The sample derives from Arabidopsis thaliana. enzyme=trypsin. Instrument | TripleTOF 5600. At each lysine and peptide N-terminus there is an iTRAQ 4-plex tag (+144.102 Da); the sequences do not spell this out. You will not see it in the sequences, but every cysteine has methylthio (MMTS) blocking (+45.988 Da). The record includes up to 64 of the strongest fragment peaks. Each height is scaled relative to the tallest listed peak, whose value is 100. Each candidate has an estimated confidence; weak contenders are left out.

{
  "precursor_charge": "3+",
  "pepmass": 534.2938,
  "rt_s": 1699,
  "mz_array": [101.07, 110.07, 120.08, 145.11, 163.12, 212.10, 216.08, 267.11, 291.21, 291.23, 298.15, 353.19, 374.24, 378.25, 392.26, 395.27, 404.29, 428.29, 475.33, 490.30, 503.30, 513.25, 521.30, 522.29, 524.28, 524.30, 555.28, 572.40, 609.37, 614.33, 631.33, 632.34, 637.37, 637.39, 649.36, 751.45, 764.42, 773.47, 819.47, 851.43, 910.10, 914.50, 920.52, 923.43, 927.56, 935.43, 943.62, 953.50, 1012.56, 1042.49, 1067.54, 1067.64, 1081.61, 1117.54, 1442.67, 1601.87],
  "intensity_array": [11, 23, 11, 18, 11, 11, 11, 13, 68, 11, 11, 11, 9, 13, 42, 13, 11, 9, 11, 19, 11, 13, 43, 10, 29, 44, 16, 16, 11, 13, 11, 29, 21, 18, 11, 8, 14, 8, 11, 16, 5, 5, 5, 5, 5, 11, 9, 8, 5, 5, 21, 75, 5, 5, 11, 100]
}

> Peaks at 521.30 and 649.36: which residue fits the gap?
Delta = 128.06; match: glutamine (Q) (residue mass 128.06).

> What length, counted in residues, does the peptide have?
Length: 11 residues.

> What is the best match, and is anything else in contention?
LHEILSDQETK [99%]

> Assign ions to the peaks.
291.21 -> y1+, 524.30 -> b3+, 521.30 -> y3+, 392.26 -> y2+, 632.34 -> y4-NH3+, 637.39 -> b4+, 145.11 -> tag ion, 851.43 -> y6+, 503.30 -> y3-H2O+, 649.36 -> y4+, 819.47 -> b6-H2O+

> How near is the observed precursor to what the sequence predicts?
The expected m/z is 534.2977, making the error -7.2 ppm.